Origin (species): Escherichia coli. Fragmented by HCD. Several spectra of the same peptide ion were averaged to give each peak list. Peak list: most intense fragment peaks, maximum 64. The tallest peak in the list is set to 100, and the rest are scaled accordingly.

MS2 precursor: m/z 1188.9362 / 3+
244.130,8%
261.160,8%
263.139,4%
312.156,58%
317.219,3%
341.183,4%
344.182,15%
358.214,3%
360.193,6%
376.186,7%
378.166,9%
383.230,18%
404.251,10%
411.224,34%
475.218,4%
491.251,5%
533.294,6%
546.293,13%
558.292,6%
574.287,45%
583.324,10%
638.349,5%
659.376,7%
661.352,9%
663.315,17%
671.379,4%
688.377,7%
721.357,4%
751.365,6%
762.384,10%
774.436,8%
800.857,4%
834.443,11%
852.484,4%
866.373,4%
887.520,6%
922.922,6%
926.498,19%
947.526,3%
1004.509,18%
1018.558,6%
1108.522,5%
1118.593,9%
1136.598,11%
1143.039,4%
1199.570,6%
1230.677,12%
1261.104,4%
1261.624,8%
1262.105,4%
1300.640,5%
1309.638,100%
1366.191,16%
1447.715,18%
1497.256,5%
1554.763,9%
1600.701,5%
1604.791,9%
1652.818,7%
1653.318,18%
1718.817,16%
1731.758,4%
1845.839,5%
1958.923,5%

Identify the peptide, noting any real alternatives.
FIPVDVYIPGC[Carbamidomethyl]PPRPEAYM[Oxidation]QALM[Oxidation]LLQESIGK, high, 98%

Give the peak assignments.
261.160 = b2 | 312.156 = internal PVD | 317.219 = y3 | 358.214 = b3 | 378.166 = internal DVY | 404.251 = y4 | 411.224 = internal PVDV | 491.251 = internal DVYI | 533.294 = y5 | 574.287 = internal PVDVY | 661.352 = y6 | 671.379 = b6 | 774.436 = y7 | 834.443 = b7 | 887.520 = y8 | 947.526 = b8 | 1261.104 = y22(2+) | 1261.624 = b11 | 1300.640 = y23-H2O(2+) | 1309.638 = y23(2+) | 1366.191 = y24(2+) | 1447.715 = y25(2+) | 1497.256 = y26(2+) | 1554.763 = y27(2+) | 1652.818 = y29(2+) | 1653.318 = y29(2+) M+1

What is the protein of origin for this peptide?
NADH-quinone oxidoreductase subunit B (nuoB, P0AFC7), residues 148 to 178.

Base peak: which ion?
m/z 1309.638 represents y23(2+), namely the last 23 residues (PGCPPRPEAYMQALMLLQESIGK), charge 2+.